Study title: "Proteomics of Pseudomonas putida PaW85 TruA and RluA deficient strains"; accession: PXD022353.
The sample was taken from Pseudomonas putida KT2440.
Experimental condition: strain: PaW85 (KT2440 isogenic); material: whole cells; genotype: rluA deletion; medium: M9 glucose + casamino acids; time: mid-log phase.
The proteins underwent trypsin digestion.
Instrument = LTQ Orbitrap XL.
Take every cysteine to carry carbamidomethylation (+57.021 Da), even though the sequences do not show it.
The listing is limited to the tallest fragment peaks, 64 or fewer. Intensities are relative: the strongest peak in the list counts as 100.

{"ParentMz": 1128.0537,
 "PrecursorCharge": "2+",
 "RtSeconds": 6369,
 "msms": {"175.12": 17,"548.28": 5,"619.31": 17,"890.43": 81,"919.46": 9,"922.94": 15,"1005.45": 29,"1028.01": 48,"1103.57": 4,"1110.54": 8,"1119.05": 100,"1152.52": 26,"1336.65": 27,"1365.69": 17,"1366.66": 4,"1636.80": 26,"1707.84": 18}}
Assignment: EAPLHASNVAIFN(+0.98)GETNKADR, 90%
Mass error: -2.2 ppm
Share of listed intensity explained: 97%
Cleavages seen: 9 of 20
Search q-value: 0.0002
Taxon: Pseudomonas putida
Measured neutral mass: 2254.093 Da
Order taken from the database: E1-A2, P3-L4, S7-V9, A10-I11, G14-D20
Ions assigned: y1 = 175.12 | b5 = 548.28 | b6 = 619.31 | y8 = 890.43 | b9 = 919.46 | y17 2+ = 922.94 | y9 = 1005.45 | y19 2+ = 1028.01 | b11 = 1103.57 | p-H2O 2+ = 1119.05 | y10 = 1152.52 | y12 = 1336.65 | b13 = 1365.69 | y15 = 1636.80 | y16 = 1707.84